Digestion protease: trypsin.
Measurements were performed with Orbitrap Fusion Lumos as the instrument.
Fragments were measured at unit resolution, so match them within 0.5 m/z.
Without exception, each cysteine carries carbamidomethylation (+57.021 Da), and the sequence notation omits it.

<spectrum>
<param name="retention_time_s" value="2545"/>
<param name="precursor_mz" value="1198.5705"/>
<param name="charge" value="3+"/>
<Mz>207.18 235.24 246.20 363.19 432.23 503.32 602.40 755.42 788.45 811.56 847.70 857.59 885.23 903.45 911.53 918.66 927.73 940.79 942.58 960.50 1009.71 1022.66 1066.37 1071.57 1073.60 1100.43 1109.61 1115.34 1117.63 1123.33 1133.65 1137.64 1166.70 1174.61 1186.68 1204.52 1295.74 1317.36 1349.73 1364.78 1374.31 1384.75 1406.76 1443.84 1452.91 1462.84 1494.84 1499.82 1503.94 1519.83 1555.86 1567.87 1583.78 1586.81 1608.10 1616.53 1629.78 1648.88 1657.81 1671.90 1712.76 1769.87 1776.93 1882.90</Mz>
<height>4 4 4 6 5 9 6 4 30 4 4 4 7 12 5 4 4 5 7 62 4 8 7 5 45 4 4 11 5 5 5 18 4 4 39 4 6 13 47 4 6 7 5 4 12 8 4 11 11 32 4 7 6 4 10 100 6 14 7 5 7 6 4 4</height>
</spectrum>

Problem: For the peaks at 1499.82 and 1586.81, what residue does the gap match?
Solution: Here the gap is 86.99, a match for serine (S) with its residue mass of 87.03.

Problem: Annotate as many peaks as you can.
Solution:
246.20 y2
432.23 y4
503.32 y5
602.40 y6
788.45 y7
903.45 y8
960.50 y9
1073.60 y10
1186.68 y11
1349.73 y12
1462.84 y13
1519.83 y14
1648.88 y15
1776.93 y16
1317.36 y24++
1452.91 y27++
1567.87 y29++
1616.53 y30++
235.24 b2
363.19 b3
1117.63 b10
1174.61 b11
1384.75 b13
1499.82 b14
1586.81 b15
1657.81 b16
1123.33 b21++
1204.52 b22++
942.58 y9-H2O
1443.84 y27-H2O++
1608.10 y30-NH3++
207.18 a2

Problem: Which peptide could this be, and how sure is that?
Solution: YAQPETGVDRGPLDSACQEGLYLLGDWVAGEAR [99%]

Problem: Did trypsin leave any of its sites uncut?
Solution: 1 found, after R10.

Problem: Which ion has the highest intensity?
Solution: What appears at m/z 1616.53 is y30++, namely the last 30 residues (PETGVDRGPLDSACQEGLYLLGDWVAGEAR), charge 2+.

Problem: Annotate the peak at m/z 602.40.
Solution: Ion y6 is the peak at m/z 602.40: the last 6 residues (VAGEAR), charge 1+.